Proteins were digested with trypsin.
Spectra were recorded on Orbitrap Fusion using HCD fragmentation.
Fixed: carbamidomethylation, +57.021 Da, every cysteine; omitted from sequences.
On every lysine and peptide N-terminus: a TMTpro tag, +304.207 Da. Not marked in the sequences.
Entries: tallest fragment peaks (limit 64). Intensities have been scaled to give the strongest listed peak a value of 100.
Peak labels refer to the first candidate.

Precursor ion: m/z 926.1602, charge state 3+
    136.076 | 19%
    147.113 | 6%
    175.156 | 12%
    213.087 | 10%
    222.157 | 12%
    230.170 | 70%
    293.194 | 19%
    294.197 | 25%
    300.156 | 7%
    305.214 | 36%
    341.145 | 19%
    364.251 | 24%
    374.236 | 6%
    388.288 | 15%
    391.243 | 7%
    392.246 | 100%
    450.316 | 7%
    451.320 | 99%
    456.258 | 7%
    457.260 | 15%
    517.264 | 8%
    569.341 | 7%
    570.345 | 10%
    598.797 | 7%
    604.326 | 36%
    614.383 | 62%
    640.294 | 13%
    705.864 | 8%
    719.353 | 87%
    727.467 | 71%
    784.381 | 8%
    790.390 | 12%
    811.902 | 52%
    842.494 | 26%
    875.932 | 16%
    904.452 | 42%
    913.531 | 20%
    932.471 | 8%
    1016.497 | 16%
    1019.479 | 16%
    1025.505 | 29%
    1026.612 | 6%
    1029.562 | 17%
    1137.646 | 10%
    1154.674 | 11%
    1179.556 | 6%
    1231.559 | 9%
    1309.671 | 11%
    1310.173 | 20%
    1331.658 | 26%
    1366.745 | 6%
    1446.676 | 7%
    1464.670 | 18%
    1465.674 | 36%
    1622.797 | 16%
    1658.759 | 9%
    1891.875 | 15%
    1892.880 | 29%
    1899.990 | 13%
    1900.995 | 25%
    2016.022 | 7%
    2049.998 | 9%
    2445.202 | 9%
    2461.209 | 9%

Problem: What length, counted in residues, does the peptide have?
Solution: Residues: 19.

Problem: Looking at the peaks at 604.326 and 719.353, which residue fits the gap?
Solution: The gap equals 115.027 and corresponds to aspartate (D), which has a residue mass of 115.027.

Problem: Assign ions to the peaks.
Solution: 451.320: y1 +K | 614.383: y2 +Y | 727.467: y3 +L | 842.494: y4 +D | 913.531: y5 +A | 1026.612: y6 +L | 1154.674: y7 +Q | 1366.745: y9 +PD | 1029.562: y15^2+ | 392.246: b1 +S | 604.326: b3 +PD | 719.353: b4 +D | 790.390: b5 +A | 517.264: b7^2+ +SR | 598.797: b8^2+ +Y | 1309.671: b9 +I | 705.864: b10^2+ +T | 1622.797: b12 +PD | 811.902: b12^2+ | 875.932: b13^2+ +Q | 932.471: b14^2+ +L | 2049.998: b16 +AD | 1025.505: b16^2+ | 1137.646: y7-NH3 | 1016.497: b7-NH3 | 1179.556: b8-NH3 | 364.251: a1 | 213.087: internal PD | 300.156: internal LAD | 341.145: internal PDQ | 640.294: internal PDQLAD | 136.076: Y immonium | 305.214: intact tag

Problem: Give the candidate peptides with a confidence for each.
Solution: SPDDASRYITPDQLADLYK
Posterior probability: 0.99

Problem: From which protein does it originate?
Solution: Alpha-enolase (Eno1, P04764), residues 263 to 281; number of other genes with the same peptide: 2.